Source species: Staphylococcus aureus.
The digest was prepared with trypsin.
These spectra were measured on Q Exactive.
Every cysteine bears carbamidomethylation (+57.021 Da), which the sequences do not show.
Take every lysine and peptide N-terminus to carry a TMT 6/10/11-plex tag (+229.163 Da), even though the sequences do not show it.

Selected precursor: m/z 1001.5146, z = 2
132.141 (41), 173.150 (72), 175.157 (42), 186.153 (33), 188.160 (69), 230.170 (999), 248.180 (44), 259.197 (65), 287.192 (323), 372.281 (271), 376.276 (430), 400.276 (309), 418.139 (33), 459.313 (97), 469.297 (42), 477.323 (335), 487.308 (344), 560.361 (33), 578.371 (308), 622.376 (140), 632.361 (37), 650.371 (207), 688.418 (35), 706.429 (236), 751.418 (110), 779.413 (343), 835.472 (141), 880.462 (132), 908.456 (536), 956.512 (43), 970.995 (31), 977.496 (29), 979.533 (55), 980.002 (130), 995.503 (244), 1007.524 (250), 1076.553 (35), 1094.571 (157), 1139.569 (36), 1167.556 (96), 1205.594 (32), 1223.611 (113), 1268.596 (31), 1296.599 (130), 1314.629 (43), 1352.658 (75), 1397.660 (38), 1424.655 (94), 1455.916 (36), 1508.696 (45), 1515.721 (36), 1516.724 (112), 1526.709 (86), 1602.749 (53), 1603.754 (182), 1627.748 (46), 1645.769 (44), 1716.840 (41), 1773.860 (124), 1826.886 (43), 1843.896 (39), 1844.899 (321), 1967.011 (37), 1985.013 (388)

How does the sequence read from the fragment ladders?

At charge 2+, a precursor m/z of 1001.5146 gives a neutral mass of 2001.015 Da.

With water plus a proton (19.018) as the starting point, the y ladder from the C-terminus reads:
y1 376.276: +357.258 = K(+229.16)
y2 477.323: +101.047 = T
y3 578.371: +101.048 = T
y4 706.429: +128.058 = Q
y5 835.472: +129.043 = E
y6 995.503: +160.031 = C(+57.02)
y7 1094.571: +99.068 = V
y8 1223.611: +129.040 = E
y9 1352.658: +129.047 = E
y10 1515.721: +163.063 = Y
y11 1602.749: +87.028 = S
Difference between MH+ and the last y ion: 399.27 = perhaps A + V, or G + L/I, after taking off the terminal +229.16 (order unknown)

Start at 1.007 (a proton) and follow the b series from the N-terminus:
b1 287.192: +286.185 = G with the terminal +229.16
b2 400.276: +113.084 = L/I
b3 487.308: +87.032 = S
b4 650.371: +163.063 = Y
b5 779.413: +129.042 = E
b6 908.456: +129.043 = E
b7 1007.524: +99.068 = V
b8 1167.556: +160.032 = C(+57.02)
b9 1296.599: +129.043 = E
b10 1424.655: +128.056 = Q
From the end of the b ladder to the whole peptide (MH+, less water): 559.36 = an unread stretch

GLSYEEVCEQTTK is the matched peptide, and its calculated mass is 2001.013 Da. These steps cannot tell L from I.

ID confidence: 99%
Assigned peaks: 230.170 [whole tag] | 259.197 [a1] | 287.192 [b1] | 372.281 [a2] | 376.276 [y1] | 400.276 [b2] | 418.139 [internal CEQ] | 459.313 [a3] | 469.297 [b3-H2O] | 477.323 [y2] | 487.308 [b3] | 560.361 [y3-H2O] | 578.371 [y3] | 622.376 [a4] | 632.361 [b4-H2O] | 650.371 [b4] | 688.418 [y4-H2O] | 706.429 [y4] | 751.418 [a5] | 779.413 [b5] | 835.472 [y5] | 880.462 [a6] | 908.456 [b6] | 977.496 [y6-H2O] | 979.533 [a7] | 995.503 [y6] | 1007.524 [b7] | 1076.553 [y7-H2O] | 1094.571 [y7] | 1167.556 [b8] | 1205.594 [y8-H2O] | 1223.611 [y8] | 1268.596 [a9] | 1296.599 [b9] | 1352.658 [y9] | 1424.655 [b10] | 1515.721 [y10] | 1602.749 [y11]